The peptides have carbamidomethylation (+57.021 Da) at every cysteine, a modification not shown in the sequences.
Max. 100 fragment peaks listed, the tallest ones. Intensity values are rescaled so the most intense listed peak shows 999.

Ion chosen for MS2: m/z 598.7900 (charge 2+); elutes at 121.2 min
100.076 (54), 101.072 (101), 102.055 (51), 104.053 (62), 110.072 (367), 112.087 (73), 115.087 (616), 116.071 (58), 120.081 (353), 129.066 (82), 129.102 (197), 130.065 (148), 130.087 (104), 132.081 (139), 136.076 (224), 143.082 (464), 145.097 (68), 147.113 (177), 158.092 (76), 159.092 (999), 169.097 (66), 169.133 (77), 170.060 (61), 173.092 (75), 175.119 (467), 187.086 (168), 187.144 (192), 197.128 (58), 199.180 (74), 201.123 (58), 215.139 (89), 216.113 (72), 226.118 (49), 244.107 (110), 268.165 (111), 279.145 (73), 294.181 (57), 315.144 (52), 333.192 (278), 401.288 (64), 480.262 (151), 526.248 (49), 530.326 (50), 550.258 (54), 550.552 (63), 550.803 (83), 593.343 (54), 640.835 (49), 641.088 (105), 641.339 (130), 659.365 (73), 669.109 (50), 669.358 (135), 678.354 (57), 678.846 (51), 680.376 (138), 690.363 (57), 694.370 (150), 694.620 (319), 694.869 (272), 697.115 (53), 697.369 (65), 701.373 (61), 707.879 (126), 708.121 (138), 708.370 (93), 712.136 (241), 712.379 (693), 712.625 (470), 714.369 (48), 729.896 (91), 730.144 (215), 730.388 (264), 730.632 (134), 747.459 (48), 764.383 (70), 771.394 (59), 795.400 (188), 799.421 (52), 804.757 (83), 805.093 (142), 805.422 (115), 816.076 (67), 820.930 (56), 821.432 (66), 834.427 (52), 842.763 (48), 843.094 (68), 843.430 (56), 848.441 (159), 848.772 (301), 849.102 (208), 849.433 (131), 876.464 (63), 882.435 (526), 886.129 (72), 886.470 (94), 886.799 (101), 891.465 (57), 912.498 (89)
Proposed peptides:
#1 AGWSDSLFWK, probability 0.99
Monoisotopic mass: 1195.5662 Da
Share of listed intensity explained: 24%
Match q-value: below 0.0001
Protein match: Protein CLN8 (Cln8, Q9QUK3)
Protein's organism: Mus musculus
Neutral mass: 1195.565 Da
Residues the ladder does not order: A1-G2
Peak assignments: y1 +K at 147.113, y2 +W at 333.192, y3 +F at 480.262, y4 +L at 593.343, y5 +S at 680.376, y6 +D at 795.400, y7 +S at 882.435, b2 +AG at 129.066, b3 +W at 315.144, y1-H2O at 129.102, y1-NH3 at 130.087, y8-NH3(2+) at 526.248, a2 at 101.072, imm F at 120.081, imm W at 159.092

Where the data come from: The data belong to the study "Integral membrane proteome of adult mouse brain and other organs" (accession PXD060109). Sample species: Mus musculus. Experimental condition: genotype: wild type; material: spleen; extract: integral membrane fraction (carbonate-extracted); time: adult. Digestion was done with trypsin.